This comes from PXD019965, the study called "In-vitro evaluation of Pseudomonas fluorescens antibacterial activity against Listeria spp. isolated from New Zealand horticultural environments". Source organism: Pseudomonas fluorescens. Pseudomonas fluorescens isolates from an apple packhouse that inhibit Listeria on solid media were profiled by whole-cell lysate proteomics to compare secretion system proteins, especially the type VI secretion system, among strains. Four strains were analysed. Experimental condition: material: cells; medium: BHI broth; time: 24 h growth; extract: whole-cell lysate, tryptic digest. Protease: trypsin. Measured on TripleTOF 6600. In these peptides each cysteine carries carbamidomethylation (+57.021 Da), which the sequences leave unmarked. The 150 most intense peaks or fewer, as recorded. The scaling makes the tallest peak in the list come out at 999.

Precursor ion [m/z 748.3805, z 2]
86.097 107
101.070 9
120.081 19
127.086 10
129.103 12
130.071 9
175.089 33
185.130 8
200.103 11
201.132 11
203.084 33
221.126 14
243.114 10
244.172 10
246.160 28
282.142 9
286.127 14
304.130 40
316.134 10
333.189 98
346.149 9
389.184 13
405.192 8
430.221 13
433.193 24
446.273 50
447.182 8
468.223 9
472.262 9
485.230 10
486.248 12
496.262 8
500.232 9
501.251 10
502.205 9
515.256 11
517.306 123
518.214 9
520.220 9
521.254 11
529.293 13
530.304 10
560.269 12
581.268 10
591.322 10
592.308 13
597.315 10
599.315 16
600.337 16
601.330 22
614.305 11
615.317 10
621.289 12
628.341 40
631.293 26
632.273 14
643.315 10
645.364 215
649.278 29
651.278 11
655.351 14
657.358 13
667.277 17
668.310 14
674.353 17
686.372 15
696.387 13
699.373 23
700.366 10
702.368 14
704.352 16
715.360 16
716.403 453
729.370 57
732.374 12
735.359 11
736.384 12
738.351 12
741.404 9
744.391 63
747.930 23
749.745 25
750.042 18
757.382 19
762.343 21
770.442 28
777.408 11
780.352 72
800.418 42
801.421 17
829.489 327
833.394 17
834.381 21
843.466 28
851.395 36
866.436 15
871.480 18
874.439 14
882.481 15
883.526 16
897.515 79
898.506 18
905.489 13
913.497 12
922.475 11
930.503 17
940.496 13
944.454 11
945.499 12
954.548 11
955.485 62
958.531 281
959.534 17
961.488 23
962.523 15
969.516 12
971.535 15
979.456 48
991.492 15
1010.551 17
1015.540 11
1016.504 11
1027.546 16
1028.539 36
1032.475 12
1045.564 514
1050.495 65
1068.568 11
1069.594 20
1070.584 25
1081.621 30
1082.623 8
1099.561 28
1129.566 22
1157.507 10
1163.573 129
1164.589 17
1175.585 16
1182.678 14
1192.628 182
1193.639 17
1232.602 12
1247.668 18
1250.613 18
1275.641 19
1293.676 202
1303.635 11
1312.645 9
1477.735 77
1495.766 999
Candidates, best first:
  AMTFSELAQALSAR (confidence 0.99)
Mods: none
Chemical formula: C64H106N18O21S
Monoisotopic mass: 1494.7501 Da
Bond coverage: 11 of 13
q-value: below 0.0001
Order not shown by the fragments: A1-M2, A13-R14
Assigned peaks: 86.097 L/I immonium | 101.070 Q immonium | 120.081 F immonium | 175.089 a2 | 200.103 internal-AQ | 203.084 b2 | 246.160 y2 | 286.127 b3-H2O | 304.130 b3 | 333.189 y3 | 433.193 b4-H2O | 446.273 y4 | 517.306 y5 | 520.220 b5-H2O | 628.341 y6-NH3 | 645.364 y6 | 667.277 b6 | 699.373 y7-NH3 | 704.352 y13-NH3++ | 716.403 y7 | 762.343 b7-H2O | 780.352 b7 | 829.489 y8 | 833.394 b8-H2O | 851.395 b8 | 958.531 y9 | 959.534 y9 M+1 | 979.456 b9 | 1027.546 y10-H2O | 1028.539 y10-NH3 | 1032.475 b10-H2O | 1045.564 y10 | 1050.495 b10 | 1163.573 b11 | 1175.585 y11-NH3 | 1192.628 y11 | 1193.639 y11 M+1 | 1232.602 b12-H2O | 1250.613 b12 | 1293.676 y12 | 1303.635 b13-H2O